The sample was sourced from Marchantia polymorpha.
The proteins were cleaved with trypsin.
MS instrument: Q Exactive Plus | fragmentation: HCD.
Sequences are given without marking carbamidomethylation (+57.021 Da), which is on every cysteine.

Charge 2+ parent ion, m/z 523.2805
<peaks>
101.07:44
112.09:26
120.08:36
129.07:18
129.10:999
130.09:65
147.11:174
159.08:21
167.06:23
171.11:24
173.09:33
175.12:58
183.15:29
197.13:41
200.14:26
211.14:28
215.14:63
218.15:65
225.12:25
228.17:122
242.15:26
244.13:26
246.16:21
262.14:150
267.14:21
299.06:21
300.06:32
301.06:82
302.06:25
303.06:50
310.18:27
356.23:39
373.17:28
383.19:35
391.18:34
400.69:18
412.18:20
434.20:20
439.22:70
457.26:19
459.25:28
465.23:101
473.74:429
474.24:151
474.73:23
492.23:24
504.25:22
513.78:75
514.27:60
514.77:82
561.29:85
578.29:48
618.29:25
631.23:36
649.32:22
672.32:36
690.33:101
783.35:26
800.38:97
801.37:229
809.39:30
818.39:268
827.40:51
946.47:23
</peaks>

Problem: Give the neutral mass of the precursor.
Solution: 1044.546 Da, i.e. (m/z − 1.00728) × 2.

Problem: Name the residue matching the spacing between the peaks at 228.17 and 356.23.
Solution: Gap: 128.06 | Match: glutamine (Q) | Residue mass: 128.06

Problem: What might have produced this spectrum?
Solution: VKQEGLEDK
Estimated probability: 0.99

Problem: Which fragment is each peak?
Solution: 147.11: y1, 262.14: y2, 391.18: y3, 561.29: y5, 690.33: y6, 818.39: y7, 946.47: y8, 473.74: y8++, 228.17: b2, 356.23: b3, 129.10: y1-H2O, 130.09: y1-NH3, 244.13: y2-H2O, 373.17: y3-H2O, 672.32: y6-H2O, 800.38: y7-H2O, 801.37: y7-NH3, 400.69: y7-H2O++, 465.23: y8-NH3++, 211.14: b2-NH3, 514.27: p-H2O++, 514.77: p-NH3++, 171.11: int GL, 101.07: Imm-Q